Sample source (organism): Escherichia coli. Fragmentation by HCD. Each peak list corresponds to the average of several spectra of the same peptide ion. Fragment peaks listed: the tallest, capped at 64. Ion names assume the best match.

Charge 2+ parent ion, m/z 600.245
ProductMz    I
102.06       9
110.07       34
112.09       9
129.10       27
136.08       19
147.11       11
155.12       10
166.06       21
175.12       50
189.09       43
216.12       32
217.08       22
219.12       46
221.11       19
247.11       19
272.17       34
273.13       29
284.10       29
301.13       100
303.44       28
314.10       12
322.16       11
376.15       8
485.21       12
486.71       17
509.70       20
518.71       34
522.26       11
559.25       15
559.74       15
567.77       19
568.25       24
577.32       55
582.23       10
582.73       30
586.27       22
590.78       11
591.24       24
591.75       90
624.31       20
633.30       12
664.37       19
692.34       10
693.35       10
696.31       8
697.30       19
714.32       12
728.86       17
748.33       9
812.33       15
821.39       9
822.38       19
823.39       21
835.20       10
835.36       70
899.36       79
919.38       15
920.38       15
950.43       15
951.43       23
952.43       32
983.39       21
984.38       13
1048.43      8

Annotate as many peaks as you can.
y(1) +R = 175.12, y(2) +M(+15.99) = 322.16, y(4) +EM = 582.23, y(6) +ET = 812.33, y(7) +S = 899.36, y(8)(2+) +H = 518.71, b(2) +YH = 301.13, y(6)-CH4SO = 748.33, y(7)-CH4SO = 835.36, y(8)-CH4SO(2+) = 486.71, y(8)-H2O(2+) = 509.70, a(2) = 273.13, precursor-CH4SO(2+) = 568.25, precursor-H2O(2+) = 591.24, imm E = 102.06, imm H = 110.07, imm R-NH3 = 112.09, imm Y = 136.08

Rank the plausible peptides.
YHSETEMM(+15.99)R (prob. 0.85); alternatively YHSETEM(+15.99)MR (prob. 0.10)
The peaks do not settle the modification site.

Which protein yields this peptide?
Glycine dehydrogenase (decarboxylating) (gcvP, P33195), residues 482 to 490.